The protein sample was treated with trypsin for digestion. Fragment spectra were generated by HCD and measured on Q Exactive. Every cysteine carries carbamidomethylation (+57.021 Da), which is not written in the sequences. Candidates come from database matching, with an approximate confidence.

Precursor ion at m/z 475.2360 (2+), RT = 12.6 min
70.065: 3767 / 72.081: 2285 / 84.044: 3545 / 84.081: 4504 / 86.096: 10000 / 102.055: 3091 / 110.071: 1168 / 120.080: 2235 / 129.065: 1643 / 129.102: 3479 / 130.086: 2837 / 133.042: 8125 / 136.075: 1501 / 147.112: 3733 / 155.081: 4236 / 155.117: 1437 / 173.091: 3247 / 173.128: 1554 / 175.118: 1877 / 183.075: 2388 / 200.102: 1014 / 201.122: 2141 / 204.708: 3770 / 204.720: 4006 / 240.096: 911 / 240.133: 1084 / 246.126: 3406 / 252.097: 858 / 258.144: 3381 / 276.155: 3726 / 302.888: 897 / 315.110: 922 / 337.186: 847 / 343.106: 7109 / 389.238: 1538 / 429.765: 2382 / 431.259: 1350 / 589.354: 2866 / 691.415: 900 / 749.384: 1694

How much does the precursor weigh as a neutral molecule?
First m/z − 1.00728, then × 2: 948.457 Da.

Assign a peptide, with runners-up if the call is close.
1. EACISLEK (very strong, 99%)

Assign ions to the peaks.
y1 +K	147.112
y2 +E	276.155
y3 +L	389.238
y5 +IS	589.354
y6 +C	749.384
y1-18	129.102
y1-17	130.086
y2-18	258.144
b2-18	183.075
b3-18	343.106
a1	102.055
a2	173.091
int(IS-28)	173.128
int(IS)	201.122
imm E-18	84.044
imm K-17	84.081
imm L/I	86.096
imm C(cam)	133.042